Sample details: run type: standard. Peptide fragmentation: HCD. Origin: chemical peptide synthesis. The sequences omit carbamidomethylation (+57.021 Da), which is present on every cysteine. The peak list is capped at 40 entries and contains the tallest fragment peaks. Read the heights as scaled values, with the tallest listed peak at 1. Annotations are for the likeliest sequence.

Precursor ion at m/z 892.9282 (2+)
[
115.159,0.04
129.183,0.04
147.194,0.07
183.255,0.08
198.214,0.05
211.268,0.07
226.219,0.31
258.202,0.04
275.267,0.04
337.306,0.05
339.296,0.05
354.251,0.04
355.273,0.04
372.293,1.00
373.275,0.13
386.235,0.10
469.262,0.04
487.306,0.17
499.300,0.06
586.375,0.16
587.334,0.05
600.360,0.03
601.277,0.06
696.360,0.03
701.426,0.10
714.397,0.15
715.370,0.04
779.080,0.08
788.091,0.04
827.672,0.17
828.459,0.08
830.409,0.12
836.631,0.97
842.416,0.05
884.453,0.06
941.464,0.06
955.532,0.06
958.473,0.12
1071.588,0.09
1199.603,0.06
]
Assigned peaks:
1199.60 → y10
Candidate peptides:
1. IPQCSQLQEDVDPQK [60%]
2. another sequence or form [40%]